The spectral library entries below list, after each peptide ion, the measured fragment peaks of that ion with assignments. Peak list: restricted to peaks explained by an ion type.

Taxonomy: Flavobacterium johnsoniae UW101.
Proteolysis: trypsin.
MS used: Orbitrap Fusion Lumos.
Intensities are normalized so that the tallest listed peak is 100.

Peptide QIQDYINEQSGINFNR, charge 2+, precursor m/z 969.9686
175.119 10 y1
214.155 32 a2
224.139 10 b2-H2O
225.124 11 b2-NH3
242.150 12 b2
244.093 24 int. QD
272.136 4 y2-NH3
289.162 7 y2
352.198 10 b3-H2O
353.182 23 b3-NH3
370.208 5 b3
407.157 11 int. QDY
436.231 10 y3
467.225 20 b4-H2O
468.209 40 b4-NH3
485.236 7 b4
520.239 5 int. IQDY
533.248 9 y4-NH3
550.273 23 y4
630.290 10 b5-H2O
648.297 6 b5
663.353 6 y5
720.379 21 y6
807.411 36 y7
840.387 3 y14-H2O++
917.458 5 y8-H2O
918.446 13 y8-NH3
935.470 39 y8
960.964 6 precursor-H2O++
961.467 10 precursor-H2O++ isotope
1046.504 5 y9-H2O
1064.511 27 y9
1160.548 6 y10-H2O
1161.532 16 y10-NH3
1178.554 100 y10
1274.604 7 y11-NH3
1291.639 55 y11
1437.683 5 y12-NH3
1454.703 25 y12
1552.701 6 y13-NH3
1569.731 25 y13
1680.765 9 y14-NH3
1681.764 11 y14-NH3 isotope
1697.786 21 y14
Probability correct: 99%

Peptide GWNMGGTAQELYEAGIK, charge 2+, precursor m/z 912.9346
147.113 21 y1
159.091 24 W immonium
216.113 47 a2
218.096 15 int. NM-CO
244.108 100 b2
246.091 14 int. NM
258.109 9 int. QE
260.197 6 y2
293.114 7 int. YE
301.130 7 int. WN
317.219 24 y3
329.147 6 int. AQE
330.156 9 a3
358.151 55 b3
371.193 10 int. QEL
388.256 47 y4
442.232 7 int. AQEL
499.289 8 y5-H2O
517.299 33 y5
680.362 47 y6
793.447 34 y7
904.477 8 y8-H2O
922.490 28 y8
1032.538 6 y9-H2O
1033.525 20 y9-NH3
1050.547 29 y9
1121.585 49 y10
1222.632 19 y11
1261.641 7 y12-H2O
1279.656 28 y12
1318.666 12 y13-H2O
1319.664 12 y13-H2O isotope
1336.676 81 y13
1449.713 6 y14-H2O
1467.718 22 y14
1581.749 6 y15
Probability correct: 99%

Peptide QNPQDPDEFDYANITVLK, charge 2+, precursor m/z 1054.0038
185.092 4 int. DP-CO
198.124 5 int. PQ-CO
201.123 4 int. TV
213.087 7 int. DP
225.098 18 b2-H2O
226.082 12 b2-NH3
226.119 27 int. PQ
243.109 16 b2
244.093 7 int. QD
260.197 19 y2
323.135 12 b3-NH3
324.119 19 int. PDE-H2O
340.162 11 b3
341.146 100 int. PQD
342.129 12 int. PDE
359.265 8 y3
450.209 7 b4-H2O
460.313 20 y4
489.198 5 int. PDEF
553.226 7 int. PQDPD
565.237 17 b5-H2O
566.224 7 b5-NH3
573.396 8 y5
604.225 18 int. PDEFD
682.269 4 int. PQDPDE
687.442 14 y6
758.478 12 y7
767.289 7 int. PDEFDY
907.341 4 b8-NH3
921.540 15 y8
932.951 7 y16++
1036.568 12 y9
1183.635 13 y10
1294.661 4 y11-H2O
1312.673 12 y11
1506.743 4 y13-H2O
1507.746 5 y13-H2O isotope
1524.757 50 y13
1639.787 13 y14
Probability correct: 99%